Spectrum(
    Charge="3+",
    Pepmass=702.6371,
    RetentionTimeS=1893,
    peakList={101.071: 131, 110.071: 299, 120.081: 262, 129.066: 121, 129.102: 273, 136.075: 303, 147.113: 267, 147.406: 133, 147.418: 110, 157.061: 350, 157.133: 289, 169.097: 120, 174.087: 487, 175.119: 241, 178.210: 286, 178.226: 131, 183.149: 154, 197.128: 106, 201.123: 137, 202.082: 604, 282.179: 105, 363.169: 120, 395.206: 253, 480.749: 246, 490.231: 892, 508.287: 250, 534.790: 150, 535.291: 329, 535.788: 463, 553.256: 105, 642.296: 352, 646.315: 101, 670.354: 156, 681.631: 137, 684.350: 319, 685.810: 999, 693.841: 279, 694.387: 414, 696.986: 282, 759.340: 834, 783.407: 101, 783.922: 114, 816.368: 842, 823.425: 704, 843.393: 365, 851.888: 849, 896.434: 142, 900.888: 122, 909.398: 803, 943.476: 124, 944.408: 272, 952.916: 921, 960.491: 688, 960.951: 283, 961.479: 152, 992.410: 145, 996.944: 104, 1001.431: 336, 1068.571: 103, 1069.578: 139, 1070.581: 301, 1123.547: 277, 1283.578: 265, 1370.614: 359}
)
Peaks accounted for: y1 +R = 175.119, y3 +GY = 395.206, y4 +L = 508.287, y6 +SV = 694.387, y7 +E = 823.425, y8 +H = 960.491, y8²⁺ = 480.749, y9 +Y = 1123.547, y10 +C(+57.02) = 1283.578, y10²⁺ = 642.296, y11 +S = 1370.614, y11²⁺ = 685.810, y12²⁺ +F = 759.340, y13²⁺ +N = 816.368, y14²⁺ +A = 851.888, y15²⁺ +D = 909.398, y16²⁺ +S = 952.916, b2 +NS = 202.082, y15-NH3²⁺ = 900.888, y16-NH3²⁺ = 944.408, a2 = 174.087, immonium H = 110.071, immonium F = 120.081, immonium Y = 136.075, y8 13C = 961.479
Call: NSSDANFSC(+57.02)YHESVLGYR
Confidence in the match: 99%
Formula: C89H128N26O32S | Calculated monoisotopic mass: 2104.8909 Da | Mass error: -0.7 ppm | Cleavages seen: 14 of 17 | Precursor neutral mass: 2104.889 Da | Termini: one end was not made by the enzyme | Residues whose order the peaks leave open: N1-S2, S13-V14, G16-Y17

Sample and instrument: Synthetic tryptic peptide pools, 1 h LC gradient, Orbitrap Fusion Lumos, DDA with HCD, ion trap CID, ETD fragmentation methods. Sample details: run type: standard; material: synthetic tryptic peptide pool. The fragmentation method was HCD. Material: synthetic peptides.